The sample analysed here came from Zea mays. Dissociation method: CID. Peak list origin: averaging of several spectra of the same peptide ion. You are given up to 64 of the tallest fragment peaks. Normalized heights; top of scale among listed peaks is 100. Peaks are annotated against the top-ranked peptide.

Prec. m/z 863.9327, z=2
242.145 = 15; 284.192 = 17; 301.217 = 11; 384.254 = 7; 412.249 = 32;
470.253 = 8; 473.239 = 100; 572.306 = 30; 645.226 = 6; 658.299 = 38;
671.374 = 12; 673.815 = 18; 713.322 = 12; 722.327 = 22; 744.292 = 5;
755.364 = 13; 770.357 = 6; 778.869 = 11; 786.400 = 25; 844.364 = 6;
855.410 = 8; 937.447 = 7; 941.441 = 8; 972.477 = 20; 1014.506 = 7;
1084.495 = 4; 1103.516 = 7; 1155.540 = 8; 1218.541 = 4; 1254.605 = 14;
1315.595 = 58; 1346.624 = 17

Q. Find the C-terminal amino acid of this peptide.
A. Residue: arginine (R).

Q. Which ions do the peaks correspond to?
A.
y4 473.239
y5 572.306
y6 671.374
y7 786.400
y8 972.477
y9 1103.516
y10 1218.541
y11 1315.595
y11^2+ 658.299
y12^2+ 722.327
y13^2+ 778.869
b3 284.192
b4 412.249
b7 755.364
b8 941.441
b10 1155.540
b11 1254.605
y12-H2O^2+ 713.322
y13-NH3^2+ 770.357
a4 384.254
parent-NH3^2+ 855.410
int(LQ) 242.145
int(PDMWD) 645.226
int(PDMWDV) 744.292

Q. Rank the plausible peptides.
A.
#1 GILQPDMWDVVPSNR 99%

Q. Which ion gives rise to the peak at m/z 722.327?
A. The ion observed at m/z 722.327 is y12^2+. It represents the last 12 residues (QPDMWDVVPSNR), charge 2+.

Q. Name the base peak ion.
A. Identity of m/z 473.239: y4 - the last 4 residues (PSNR), charge 1+.